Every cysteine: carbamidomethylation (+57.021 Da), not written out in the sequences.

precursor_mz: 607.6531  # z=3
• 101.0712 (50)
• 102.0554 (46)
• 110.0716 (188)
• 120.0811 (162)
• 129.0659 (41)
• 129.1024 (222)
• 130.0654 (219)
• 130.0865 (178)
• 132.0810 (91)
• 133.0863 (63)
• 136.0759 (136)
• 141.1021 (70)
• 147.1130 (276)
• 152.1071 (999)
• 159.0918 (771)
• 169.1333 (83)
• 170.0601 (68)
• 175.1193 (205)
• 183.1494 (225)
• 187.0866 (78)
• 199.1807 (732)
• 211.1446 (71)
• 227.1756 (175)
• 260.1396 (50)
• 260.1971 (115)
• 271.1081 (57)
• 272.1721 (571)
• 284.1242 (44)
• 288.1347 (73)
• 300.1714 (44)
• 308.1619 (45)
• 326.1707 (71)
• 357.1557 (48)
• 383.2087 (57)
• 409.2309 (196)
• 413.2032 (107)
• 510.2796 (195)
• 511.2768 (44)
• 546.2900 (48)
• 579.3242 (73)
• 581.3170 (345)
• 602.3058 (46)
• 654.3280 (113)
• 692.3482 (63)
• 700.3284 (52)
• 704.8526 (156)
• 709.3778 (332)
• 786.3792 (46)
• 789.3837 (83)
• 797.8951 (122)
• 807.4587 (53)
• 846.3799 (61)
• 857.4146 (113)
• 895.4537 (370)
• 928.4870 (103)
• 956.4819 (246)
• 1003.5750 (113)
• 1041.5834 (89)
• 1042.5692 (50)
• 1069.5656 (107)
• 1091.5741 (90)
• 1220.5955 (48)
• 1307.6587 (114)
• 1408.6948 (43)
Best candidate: LLWTSEK[+68.0262]WQATHPR - 90%
Modified residues: crotonylation on K7; Elemental formula: C85H125N23O22; Precursor error: +0.3 ppm; Explained intensity: 55%; Backbone bonds with an ion: 11 of 13; Protein match: Phosphoethanolamine transferase EptC (eptC, P0CB39); Protein positions: 492-505; Cleavage: one end was not made by the enzyme; Residues the ladder does not order: S5-E6
Labelled peaks:
175.12 y_1 +R
272.17 y_2 +P
409.23 y_3 +H
510.28 y_4 +T
581.32 y_5 +A
709.38 y_6 +Q
895.45 y_7 +W
1091.57 y_8 +K[+68.0262]
546.29 y_8++
1307.66 y_10 +SE
654.33 y_10++
1408.69 y_11 +T
704.85 y_11++
797.90 y_12++ +W
227.18 b_2 +LL
692.35 y_6-NH3
602.31 y_9-NH3++
789.38 y_12-NH3++
199.18 a_2
260.14 internal WT-CO
288.13 internal WT
300.17 internal LW
308.16 internal EK[+68.0262]-H2O
326.17 internal EK[+68.0262]
383.21 internal K[+68.0262]W
413.20 internal SEK[+68.0262]
101.07 Q immonium
102.06 E immonium
110.07 H immonium
159.09 W immonium

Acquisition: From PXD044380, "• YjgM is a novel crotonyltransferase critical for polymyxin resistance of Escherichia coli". Sample origin: Escherichia coli. Sample conditions: material: whole-cell protein; genotype: wild type; extract: crotonyl-lysine peptide enrichment. The proteins underwent trypsin digestion. Instrument and fragmentation method: Q Exactive, HCD.